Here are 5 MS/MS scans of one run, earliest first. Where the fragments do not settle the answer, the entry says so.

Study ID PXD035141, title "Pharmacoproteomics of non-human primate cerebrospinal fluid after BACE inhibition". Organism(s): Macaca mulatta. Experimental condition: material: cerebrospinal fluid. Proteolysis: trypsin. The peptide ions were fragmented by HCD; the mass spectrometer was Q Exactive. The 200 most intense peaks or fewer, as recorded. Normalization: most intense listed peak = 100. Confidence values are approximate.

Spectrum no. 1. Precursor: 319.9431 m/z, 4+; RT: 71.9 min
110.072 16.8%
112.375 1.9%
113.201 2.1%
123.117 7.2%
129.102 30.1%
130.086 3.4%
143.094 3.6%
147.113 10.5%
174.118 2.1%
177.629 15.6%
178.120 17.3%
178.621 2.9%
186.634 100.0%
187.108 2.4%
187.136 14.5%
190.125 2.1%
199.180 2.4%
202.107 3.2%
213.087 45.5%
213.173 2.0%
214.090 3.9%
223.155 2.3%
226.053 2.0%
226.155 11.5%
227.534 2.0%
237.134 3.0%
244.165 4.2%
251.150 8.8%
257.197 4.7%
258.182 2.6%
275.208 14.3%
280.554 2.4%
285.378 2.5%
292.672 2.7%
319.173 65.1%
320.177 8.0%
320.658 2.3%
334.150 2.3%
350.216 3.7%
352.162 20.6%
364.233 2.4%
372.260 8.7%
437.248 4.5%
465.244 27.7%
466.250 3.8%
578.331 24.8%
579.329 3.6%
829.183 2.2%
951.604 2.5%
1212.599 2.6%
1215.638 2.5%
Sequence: IDVHLLPDPKK isolated at M+2, confident, 99%
PTMs: none
Calculated monoisotopic mass: 1273.7394 Da
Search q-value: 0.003
Neutral mass: 1275.743 Da (M+2 peak)
Peak identities: {"110.072": "imm. H", "129.102": "y1-18", "130.086": "y1-17", "147.113": "y1", "178.120": "y3-17(2+)", "178.621": "y3-17(2+) M+1", "186.634": "y3(2+)", "187.136": "y3(2+) M+1", "213.087": "int PD", "214.090": "int PD M+1", "223.155": "int HL-28", "226.155": "int PK", "237.134": "int VH", "251.150": "int HL", "257.197": "y2-18", "258.182": "y2-17", "275.208": "y2", "292.672": "y5(2+)", "350.216": "int VHL", "352.162": "int DVH", "364.233": "int HLL", "372.260": "y3", "437.248": "a4", "465.244": "b4", "466.250": "b4 M+1", "578.331": "b5", "579.329": "b5 M+1"}

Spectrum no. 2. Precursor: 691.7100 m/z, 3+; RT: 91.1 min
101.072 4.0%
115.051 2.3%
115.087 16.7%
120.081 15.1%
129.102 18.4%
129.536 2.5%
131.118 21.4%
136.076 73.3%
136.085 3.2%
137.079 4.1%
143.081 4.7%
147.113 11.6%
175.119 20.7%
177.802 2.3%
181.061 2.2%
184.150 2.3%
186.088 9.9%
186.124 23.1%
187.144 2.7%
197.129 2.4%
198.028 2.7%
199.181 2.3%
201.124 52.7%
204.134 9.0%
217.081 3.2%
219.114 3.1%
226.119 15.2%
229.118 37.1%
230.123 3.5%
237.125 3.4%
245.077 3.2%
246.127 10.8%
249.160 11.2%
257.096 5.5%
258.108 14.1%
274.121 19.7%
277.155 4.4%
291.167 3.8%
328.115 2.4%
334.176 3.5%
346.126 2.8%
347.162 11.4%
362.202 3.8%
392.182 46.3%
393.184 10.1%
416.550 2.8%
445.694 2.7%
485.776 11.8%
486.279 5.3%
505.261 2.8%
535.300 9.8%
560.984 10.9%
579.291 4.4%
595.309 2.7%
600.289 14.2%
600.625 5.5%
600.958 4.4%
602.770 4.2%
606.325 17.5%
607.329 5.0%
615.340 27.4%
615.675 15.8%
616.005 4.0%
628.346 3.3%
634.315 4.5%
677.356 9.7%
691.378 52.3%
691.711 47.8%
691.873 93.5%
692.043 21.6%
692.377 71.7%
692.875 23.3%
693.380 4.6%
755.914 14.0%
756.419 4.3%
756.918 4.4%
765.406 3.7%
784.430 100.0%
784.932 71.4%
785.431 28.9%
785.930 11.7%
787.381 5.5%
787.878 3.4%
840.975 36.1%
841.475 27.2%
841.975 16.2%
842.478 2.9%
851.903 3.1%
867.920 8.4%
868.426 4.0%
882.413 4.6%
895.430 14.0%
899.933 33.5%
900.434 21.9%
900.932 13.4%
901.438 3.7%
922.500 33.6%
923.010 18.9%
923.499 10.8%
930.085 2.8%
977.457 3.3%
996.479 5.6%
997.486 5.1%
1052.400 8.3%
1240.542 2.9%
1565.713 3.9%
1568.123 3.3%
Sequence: DIYIGKPSLDRPIQATER isolated at M+1, fairly confident, 90%
PTMs: none
Calculated monoisotopic mass: 2071.1062 Da
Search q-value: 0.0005
Neutral mass: 2072.108 Da (M+1 peak)
Peak identities: {"101.072": "imm. Q", "136.076": "imm. Y", "137.079": "imm. Y M+1", "175.119": "y1", "186.124": "int GK", "201.124": "a2", "229.118": "b2", "230.123": "b2 M+1", "249.160": "int IY-28", "277.155": "int IY", "334.176": "int YIG", "392.182": "b3", "393.184": "b3 M+1", "485.776": "y8(2+)", "486.279": "y8(2+) M+1", "505.261": "b4", "560.984": "y15(3+)", "615.340": "y16(3+)", "615.675": "y16(3+) M+1", "616.005": "y16(3+) M+2", "691.378": "parent(3+)", "691.711": "parent(3+) M+1", "692.043": "parent(3+) M+2", "755.914": "y13(2+)", "756.419": "y13(2+) M+1", "756.918": "y13(2+) M+2", "784.430": "y14(2+)", "784.932": "y14(2+) M+1", "785.431": "y14(2+) M+2", "785.930": "y14(2+) M+3", "840.975": "y15(2+)", "841.475": "y15(2+) M+1", "841.975": "y15(2+) M+2", "842.478": "y15(2+) M+3", "922.500": "y16(2+)"}

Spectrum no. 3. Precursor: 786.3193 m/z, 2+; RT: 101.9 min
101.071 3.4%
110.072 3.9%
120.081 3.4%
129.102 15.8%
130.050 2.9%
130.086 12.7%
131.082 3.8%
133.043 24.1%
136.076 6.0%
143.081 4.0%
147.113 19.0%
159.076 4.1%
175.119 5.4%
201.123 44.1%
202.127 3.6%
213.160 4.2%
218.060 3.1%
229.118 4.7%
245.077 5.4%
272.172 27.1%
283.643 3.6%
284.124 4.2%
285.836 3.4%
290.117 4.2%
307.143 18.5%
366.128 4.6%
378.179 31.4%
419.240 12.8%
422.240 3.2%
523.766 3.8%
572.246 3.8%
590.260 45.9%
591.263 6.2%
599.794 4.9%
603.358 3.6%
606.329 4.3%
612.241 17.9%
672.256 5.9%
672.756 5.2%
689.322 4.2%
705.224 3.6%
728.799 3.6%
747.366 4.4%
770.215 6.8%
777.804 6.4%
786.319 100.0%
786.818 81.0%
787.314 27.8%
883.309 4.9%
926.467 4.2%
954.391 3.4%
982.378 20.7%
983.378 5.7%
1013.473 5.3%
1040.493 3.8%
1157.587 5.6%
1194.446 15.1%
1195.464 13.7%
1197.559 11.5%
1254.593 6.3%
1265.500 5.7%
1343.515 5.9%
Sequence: DIDEC(+57.02)DIVPDAC(+57.02)K with a sodium ion in place of a proton (+21.982 Da); the site is not settled, fairly confident, 90%
Neutral mass: 1570.624 Da
Peak identities: {"129.102": "y1-18", "130.086": "y1-17", "133.043": "imm. C(cam)", "147.113": "y1", "201.123": "a2", "202.127": "a2 M+1", "213.160": "int IV", "229.118": "b2", "284.124": "int PDA", "290.117": "y2-17", "307.143": "y2", "366.128": "b3", "378.179": "y3", "572.246": "y5-18", "590.260": "y5", "591.263": "y5 M+1", "672.256": "y11(2+)", "672.756": "y11(2+) M+1", "689.322": "y6", "728.799": "y12(2+)", "770.215": "b6", "777.804": "parent-17(2+)", "786.319": "parent(2+)", "786.818": "parent(2+) M+1", "787.314": "parent(2+) M+2", "883.309": "b7", "982.378": "b8", "983.378": "b8 M+1", "1194.446": "b10", "1265.500": "b11", "1343.515": "y11"}

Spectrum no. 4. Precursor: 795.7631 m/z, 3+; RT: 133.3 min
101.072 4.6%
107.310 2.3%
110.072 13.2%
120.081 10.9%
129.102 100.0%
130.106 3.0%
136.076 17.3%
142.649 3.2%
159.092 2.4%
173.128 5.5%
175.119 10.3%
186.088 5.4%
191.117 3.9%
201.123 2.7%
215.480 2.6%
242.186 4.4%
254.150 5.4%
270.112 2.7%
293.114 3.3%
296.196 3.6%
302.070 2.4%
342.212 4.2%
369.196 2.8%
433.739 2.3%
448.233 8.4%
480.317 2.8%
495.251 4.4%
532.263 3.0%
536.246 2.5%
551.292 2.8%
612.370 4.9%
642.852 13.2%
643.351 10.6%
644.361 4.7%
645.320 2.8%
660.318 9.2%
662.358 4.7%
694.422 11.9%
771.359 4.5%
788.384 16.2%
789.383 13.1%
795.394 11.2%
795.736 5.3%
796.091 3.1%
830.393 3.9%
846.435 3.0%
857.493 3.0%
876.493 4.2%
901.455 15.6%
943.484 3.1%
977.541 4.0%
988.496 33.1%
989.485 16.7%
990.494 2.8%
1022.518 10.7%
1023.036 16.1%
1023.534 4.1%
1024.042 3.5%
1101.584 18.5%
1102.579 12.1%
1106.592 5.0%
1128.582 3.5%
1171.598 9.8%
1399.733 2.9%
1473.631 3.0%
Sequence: (+43.01)-GLKPGVVYEGQLISIQQYGHR, fairly confident, 85%; else something else, doubtful, 15%
PTMs: carbamylation on the N-terminus
Calculated monoisotopic mass: 2384.2601 Da
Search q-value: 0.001
From protein: Fibronectin (FN1, G7N8U7)
Position in protein: 670-690
Neutral mass: 2384.267 Da
Peak identities: {"101.072": "imm. Q", "110.072": "imm. H", "136.076": "imm. Y", "173.128": "int IS-28", "175.119": "y1", "186.088": "int GQ", "201.123": "int IS", "242.186": "int LK", "254.150": "int PGV", "293.114": "int YE", "342.212": "b3", "369.196": "y3", "532.263": "y4", "551.292": "y9(2+)", "642.852": "b12(2+)", "643.351": "b12(2+) M+1", "645.320": "int PGVVYE", "660.318": "y5", "694.422": "b7", "771.359": "y6-17", "788.384": "y6", "789.383": "y6 M+1", "846.435": "y14(2+)", "857.493": "b8", "901.455": "y7", "988.496": "y8", "1022.518": "y18(2+)", "1101.584": "y9", "1102.579": "y9 M+1", "1171.598": "b11", "1399.733": "y12"}

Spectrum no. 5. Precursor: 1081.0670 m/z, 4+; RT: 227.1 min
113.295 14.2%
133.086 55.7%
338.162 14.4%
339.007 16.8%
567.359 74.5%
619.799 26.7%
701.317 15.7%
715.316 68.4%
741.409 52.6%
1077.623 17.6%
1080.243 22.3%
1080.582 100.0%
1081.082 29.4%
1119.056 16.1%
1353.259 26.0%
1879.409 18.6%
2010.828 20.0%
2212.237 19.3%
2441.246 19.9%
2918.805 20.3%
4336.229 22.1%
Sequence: NRWEEPGQQLYNVEATSYALLALLQLKDFDFVPPVVR isolated at M+2, tentative, 45%; else NRWEEPGQQLYN(+0.98)VEATSYALLALLQLKDFDFVPPVVR isolated at M+1, doubtful, 15%; else something else, tentative, 40%
Neutral mass: 4320.239 Da (M+2 peak)
Peak identities under the best match: {"567.359": "y5", "619.799": "b10(2+)", "715.316": "b5", "1077.623": "y19(2+)", "1353.259": "y24(2+)"}